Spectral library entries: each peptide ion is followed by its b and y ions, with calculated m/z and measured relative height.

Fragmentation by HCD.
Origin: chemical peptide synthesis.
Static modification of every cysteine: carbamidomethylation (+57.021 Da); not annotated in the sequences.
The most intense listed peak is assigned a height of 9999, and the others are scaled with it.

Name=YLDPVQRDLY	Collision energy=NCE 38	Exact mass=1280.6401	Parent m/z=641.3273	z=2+
#mz;Abund;assignment
890.47;9999;y7
694.35;1800;y5
1005.50;1700;y8
793.42;1300;y6
277.15;1100;b2
392.18;600;b3
566.29;600;y4
182.08;500;y1
445.74;500;y7++
987.49;400;b8
872.46;300;b7
1118.58;200;y9
END

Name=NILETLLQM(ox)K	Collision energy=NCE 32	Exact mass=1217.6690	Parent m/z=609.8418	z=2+
#mz;Abund;assignment
228.13;9999;b2
991.55;9799;y8
878.47;5297;y7
749.42;4299;y6
535.29;3501;y4
341.22;2800;b3
294.15;2700;y2
422.21;2099;y3
648.37;1800;y5
147.11;500;y1
470.26;500;b4
571.31;400;b5
496.28;200;y8++
684.39;200;b6
END

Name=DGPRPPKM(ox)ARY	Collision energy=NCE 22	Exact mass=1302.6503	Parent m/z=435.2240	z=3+
#mz;Abund;assignment
566.31;9999;y9++
556.25;5000;y4
END

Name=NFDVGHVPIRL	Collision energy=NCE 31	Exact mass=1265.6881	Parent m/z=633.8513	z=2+
#mz;Abund;assignment
498.34;9999;y4
791.49;7099;y7
262.12;4299;b2
1005.58;4199;y9
377.15;3899;b3
597.41;3501;y5
890.56;2800;y8
734.47;2700;y6
769.36;2199;b7
670.29;1999;b6
445.78;1600;y8++
576.83;1200;y10++
503.30;1100;y9++
396.25;800;y7++
367.74;700;y6++
132.10;600;y1
476.21;600;b4
288.20;500;y2
568.30;400;b10++
END

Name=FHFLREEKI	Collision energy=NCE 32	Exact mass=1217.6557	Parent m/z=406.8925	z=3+
#mz;Abund;assignment
285.13;9999;b2
934.54;2400;y7
132.10;2300;y1
674.38;2300;y5
536.30;2099;y8++
787.47;1999;y6
467.77;1700;y7++
415.72;1500;b6++
260.20;900;y2
432.20;900;b3
544.29;600;b8++
545.29;500;b4
830.43;400;b6
959.47;400;b7
394.24;300;y6++
351.20;200;b5++
701.39;200;b5
END

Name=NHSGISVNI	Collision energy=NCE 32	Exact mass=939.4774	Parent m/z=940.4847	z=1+
#mz;Abund;assignment
252.11;9999;b2
396.16;4199;b4
509.25;3999;b5
339.14;2300;b3
596.28;1899;b6
809.39;1000;b8
246.14;900;y2
826.44;600;y8
END

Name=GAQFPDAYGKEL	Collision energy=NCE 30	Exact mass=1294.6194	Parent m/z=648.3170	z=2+
#mz;Abund;assignment
892.44;9999;y8
257.12;6000;b3
446.72;3000;y8++
404.19;2500;b4
446.26;2400;y4
1039.51;2199;y9
520.26;1600;y9++
609.32;1400;y5
680.36;1400;y6
129.07;1200;b2
389.24;1000;y3
795.39;800;y7
132.10;600;y1
1167.57;500;y10
261.14;300;y2
501.25;100;b5
687.31;100;b7
850.37;100;b8
1164.53;100;b11
END

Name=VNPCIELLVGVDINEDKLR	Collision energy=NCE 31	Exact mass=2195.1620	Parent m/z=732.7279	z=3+
#mz;Abund;assignment
1158.61;9999;y10
1002.52;5925;y8
214.12;5306;b2
992.03;4690;y17++
1257.68;4690;y11
774.41;4320;y6
629.34;3332;y11++
579.81;3086;y10++
887.49;2839;y7
806.95;2468;y14++
863.49;2468;y15++
416.30;1975;y3
685.89;1975;y12++
1370.76;1851;y12
742.43;1728;y13++
444.25;1604;y7++
943.51;1604;y16++
1101.59;1358;y9
175.12;1234;y1
501.76;1234;y8++
531.32;1234;y4
660.37;1111;y5
1483.85;864;y13
387.71;741;y6++
551.30;741;y9++
288.20;617;y2
1612.89;617;y14
1725.97;370;y15
939.50;247;b8
311.17;123;b3
END

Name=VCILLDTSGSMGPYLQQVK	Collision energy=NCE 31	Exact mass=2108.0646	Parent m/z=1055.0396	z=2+
#mz;Abund;assignment
373.19;9999;b3
260.11;9701;b2
932.52;5800;y8
486.27;3798;b4
1207.61;3701;y11
1510.72;3701;y14
1294.65;3300;y12
1395.69;2900;y13
875.50;2700;y7
502.30;2300;y4
1063.56;2300;y9
1623.80;1999;y15
615.38;1500;y5
1150.59;1500;y10
374.24;1000;y3
147.11;900;y1
599.36;800;b5
1736.89;800;y16
246.18;600;y2
815.43;300;b7
1046.52;300;b10
698.35;200;y13++
714.39;200;b6
END

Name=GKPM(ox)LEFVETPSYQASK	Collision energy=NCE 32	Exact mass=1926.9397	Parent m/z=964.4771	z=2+
#mz;Abund;assignment
871.92;9999;y15++
780.39;8598;y7
1010.48;6699;y9
881.44;5400;y8
1256.62;4699;y11
1109.55;4399;y10
305.18;3000;y3
1385.66;2500;y12
234.14;2400;y2
433.24;2199;y4
1498.74;1899;y13
596.30;1400;y5
1148.57;1400;b10
186.12;1000;b2
672.34;1000;b6
147.11;900;y1
918.48;900;b8
1047.52;800;b9
430.21;700;b4
819.41;700;b7
543.30;300;b5
END

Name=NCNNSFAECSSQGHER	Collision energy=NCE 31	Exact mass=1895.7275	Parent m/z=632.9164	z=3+
#mz;Abund;assignment
580.74;9999;y10++
275.08;8300;b2
800.36;7201;y7
960.40;7099;y8
811.83;6801;y14++
654.28;6601;y11++
498.24;6201;y4
697.79;6201;y12++
713.33;5200;y6
480.70;4699;y8++
754.81;4499;y13++
1089.44;4299;y9
545.22;3999;y9++
1160.47;3798;y10
626.30;2900;y5
304.16;2400;y2
175.12;2300;y1
441.22;1600;y3
590.20;1500;b5
357.17;1300;y6++
389.12;1200;b3
400.69;1200;y7++
1307.54;1100;y11
503.17;900;b4
737.27;900;b6
808.30;700;b7
313.65;500;y5++
891.85;500;y15++
937.35;500;b8
1394.58;500;y12
249.62;400;y4++
221.11;200;y3++
END

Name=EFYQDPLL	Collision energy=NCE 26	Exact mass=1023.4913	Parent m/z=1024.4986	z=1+
#mz;Abund;assignment
342.24;9999;y3
683.27;7499;b5
457.27;4899;y4
893.40;3200;b7
277.12;2199;b2
440.18;1999;b3
585.32;1600;y5
748.39;1600;y6
568.24;1400;b4
780.32;1100;b6
245.19;900;y2
END

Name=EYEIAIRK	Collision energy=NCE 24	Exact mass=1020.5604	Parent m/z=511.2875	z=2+
#mz;Abund;assignment
487.34;9999;y4
729.46;8197;y6
600.42;7001;y5
293.11;3200;b2
422.16;3000;b3
446.77;2900;y7++
416.30;2600;y3
365.23;1899;y6++
303.21;1800;y2
875.46;900;b7
147.11;700;y1
300.71;700;y5++
535.24;500;b4
606.28;500;b5
892.53;300;y7
719.36;200;b6
438.23;100;b7++
END

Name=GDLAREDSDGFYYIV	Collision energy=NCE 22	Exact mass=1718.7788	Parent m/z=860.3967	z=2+
#mz;Abund;assignment
745.32;9999;b13++
663.78;5200;b12++
801.86;3999;b14++
1326.56;3300;b12
231.17;2900;y2
1489.62;2700;b13
1163.50;1899;b11
394.23;900;y3
582.25;700;b11++
557.30;500;y4
959.41;400;b9
757.35;300;b7
513.28;200;b5
844.38;200;b8
1016.43;200;b10
642.32;100;b6
END